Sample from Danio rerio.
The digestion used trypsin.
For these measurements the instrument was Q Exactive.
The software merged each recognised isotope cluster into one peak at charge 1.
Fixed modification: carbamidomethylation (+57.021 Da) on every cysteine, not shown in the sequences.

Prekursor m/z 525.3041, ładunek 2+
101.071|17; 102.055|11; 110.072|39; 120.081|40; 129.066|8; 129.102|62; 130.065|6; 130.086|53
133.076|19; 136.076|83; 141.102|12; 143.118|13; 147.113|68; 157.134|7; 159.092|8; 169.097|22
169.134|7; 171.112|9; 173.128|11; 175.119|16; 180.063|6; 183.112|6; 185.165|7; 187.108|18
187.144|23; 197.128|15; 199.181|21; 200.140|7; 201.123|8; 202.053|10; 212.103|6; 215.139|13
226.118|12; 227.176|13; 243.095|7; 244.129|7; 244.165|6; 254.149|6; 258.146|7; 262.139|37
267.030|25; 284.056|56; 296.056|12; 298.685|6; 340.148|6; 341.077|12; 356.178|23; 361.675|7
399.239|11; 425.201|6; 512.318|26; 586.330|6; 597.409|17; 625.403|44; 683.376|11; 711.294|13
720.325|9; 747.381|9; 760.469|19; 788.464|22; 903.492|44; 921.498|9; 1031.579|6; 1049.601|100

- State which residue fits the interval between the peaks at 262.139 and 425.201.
  A difference of 163.062 is observed; it matches tyrosine (Y), residue mass 163.063.

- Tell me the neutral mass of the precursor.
  A neutral mass of 1048.594 Da follows from (m/z − 1.00728) × 2.

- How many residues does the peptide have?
  8 residues.

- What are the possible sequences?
  RLELLYDK [very strong, 98%]

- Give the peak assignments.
  m/z 147.113: y_1
m/z 262.139: y_2
m/z 425.201: y_3
m/z 399.239: b_3
m/z 512.318: b_4
m/z 625.403: b_5
m/z 788.464: b_6
m/z 903.492: b_7
m/z 129.102: y_1-H2O
m/z 130.086: y_1-NH3
m/z 244.129: y_2-H2O
m/z 597.409: a_5
m/z 760.469: a_6
m/z 1049.601: precursor
m/z 102.055: imm E
m/z 136.076: imm Y

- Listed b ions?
  b3, b4, b5, b6 and b7.

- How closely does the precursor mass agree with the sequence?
  The expected m/z is 525.3031, making the error +1.9 ppm.

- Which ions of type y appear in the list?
  y1, y2 and y3.

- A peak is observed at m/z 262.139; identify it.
  The peak at m/z 262.139 is y_2: the last 2 residues (DK), charge 1+.